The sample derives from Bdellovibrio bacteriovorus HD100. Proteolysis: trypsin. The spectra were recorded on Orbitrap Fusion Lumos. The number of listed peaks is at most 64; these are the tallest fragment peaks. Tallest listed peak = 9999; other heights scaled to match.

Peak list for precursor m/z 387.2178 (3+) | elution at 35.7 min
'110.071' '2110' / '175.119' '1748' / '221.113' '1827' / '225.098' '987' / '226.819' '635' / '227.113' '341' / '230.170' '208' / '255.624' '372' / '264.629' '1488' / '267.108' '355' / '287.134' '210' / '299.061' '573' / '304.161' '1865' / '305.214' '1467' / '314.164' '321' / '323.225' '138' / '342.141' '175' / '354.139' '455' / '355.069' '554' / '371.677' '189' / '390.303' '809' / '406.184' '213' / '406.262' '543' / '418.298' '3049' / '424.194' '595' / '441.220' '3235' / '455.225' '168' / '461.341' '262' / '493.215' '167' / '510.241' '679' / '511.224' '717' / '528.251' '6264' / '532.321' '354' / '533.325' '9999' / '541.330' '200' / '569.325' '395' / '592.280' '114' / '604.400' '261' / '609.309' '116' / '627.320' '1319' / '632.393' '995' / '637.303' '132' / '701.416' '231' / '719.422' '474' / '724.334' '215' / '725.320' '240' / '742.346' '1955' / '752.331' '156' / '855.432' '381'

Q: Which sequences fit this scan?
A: (+304.21)-LDVSHER
Probability: 0.99

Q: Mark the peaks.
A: 110.071 immonium H, 175.119 y1, 221.113 y3^2, 225.098 int SH, 255.624 y4-H2O^2, 264.629 y4^2, 267.108 int HE, 287.134 y2-NH3, 304.161 y2, 305.214 whole tag, 314.164 y5^2, 354.139 int SHE, 371.677 y6^2, 390.303 a1, 418.298 b1, 424.194 y3-NH3, 441.220 y3, 510.241 y4-H2O, 511.224 y4-NH3, 528.251 y4, 533.325 b2, 604.400 a3, 609.309 y5-H2O, 627.320 y5, 632.393 b3, 701.416 b4-H2O, 719.422 b4, 724.334 y6-H2O, 725.320 y6-NH3, 742.346 y6

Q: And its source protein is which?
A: Putative serine/threonine protein phosphatase (Bd2641, Q6MJX5), residues 515 to 521.